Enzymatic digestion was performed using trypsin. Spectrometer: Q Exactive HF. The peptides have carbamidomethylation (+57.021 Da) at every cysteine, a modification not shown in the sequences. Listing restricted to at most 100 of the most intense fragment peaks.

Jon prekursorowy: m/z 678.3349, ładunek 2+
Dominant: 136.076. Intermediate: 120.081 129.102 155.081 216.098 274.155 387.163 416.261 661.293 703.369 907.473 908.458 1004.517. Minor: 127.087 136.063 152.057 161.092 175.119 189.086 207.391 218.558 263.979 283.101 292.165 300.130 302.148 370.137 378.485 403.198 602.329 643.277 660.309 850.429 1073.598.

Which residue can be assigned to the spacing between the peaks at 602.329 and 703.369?
A residue mass of 101.048, that of threonine (T), matches the observed gap of 101.040.

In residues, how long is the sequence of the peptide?
Number of residues: 12.

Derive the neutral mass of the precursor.
1354.655 Da, obtained as 2 × (m/z − 1.00728).

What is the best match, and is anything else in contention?
- TSYPGFTADQLR, probability 0.99

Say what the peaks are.
175.12 [y(1)], 416.26 [y(3)], 602.33 [y(5)], 703.37 [y(6)], 850.43 [y(7)], 907.47 [y(8)], 1004.52 [y(9)], 189.09 [b(2)], 161.09 [a(2)], 127.09 [int. PG-CO], 155.08 [int. PG], 302.15 [int. PGF], 403.20 [int. PGFT], 120.08 [Imm-F], 136.08 [Imm-Y]

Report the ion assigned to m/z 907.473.
m/z 907.473: y(8), the last 8 residues (GFTADQLR), charge 1+.

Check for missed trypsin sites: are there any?
No.

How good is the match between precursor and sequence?
The theoretical m/z is 678.3331, which gives an error of +2.6 ppm.